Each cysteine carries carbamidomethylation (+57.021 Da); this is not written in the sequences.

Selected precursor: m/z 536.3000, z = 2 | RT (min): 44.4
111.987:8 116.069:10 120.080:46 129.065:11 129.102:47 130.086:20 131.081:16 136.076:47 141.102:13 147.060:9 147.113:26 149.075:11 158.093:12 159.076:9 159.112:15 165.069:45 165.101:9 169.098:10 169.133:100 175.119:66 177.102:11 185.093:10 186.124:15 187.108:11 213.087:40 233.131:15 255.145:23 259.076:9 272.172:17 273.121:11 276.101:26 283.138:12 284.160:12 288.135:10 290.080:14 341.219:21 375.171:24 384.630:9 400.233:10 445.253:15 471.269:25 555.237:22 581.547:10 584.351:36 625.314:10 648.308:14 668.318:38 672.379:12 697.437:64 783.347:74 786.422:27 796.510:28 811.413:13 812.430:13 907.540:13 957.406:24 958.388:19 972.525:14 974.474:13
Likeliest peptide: M(ox)QVILAQPR (prob. 99%)
Mods: oxidation on M1
Error: -4.9 ppm
Explained intensity: 29%
Bond coverage: 7 of 8
Protein's organism: Cupriavidus metallidurans
Measured neutral mass: 1070.585 Da
Order taken from the database: M1-Q2
What each peak is:
y1 175.12
y2 272.17
y3 400.23
y4 471.27
y5 584.35
y6 697.44
y7 796.51
b2 276.10
b3 375.17
b6 672.38
y1-NH3 158.09
y2-NH3 255.15
y8-NH3 907.54
b2-NH3 259.08
int(QVI) 341.22

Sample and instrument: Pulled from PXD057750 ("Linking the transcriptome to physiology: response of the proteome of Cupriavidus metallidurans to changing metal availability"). The sample is from Cupriavidus metallidurans CH34. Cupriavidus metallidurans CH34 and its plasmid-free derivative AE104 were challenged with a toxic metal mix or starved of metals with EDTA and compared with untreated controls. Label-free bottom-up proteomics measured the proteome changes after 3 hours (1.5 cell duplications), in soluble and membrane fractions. Experimental condition: medium: Tris-buffered mineral salt medium with sodium gluconate. Proteolysis was carried out with trypsin. Acquired on Orbitrap Exploris 480 with HCD.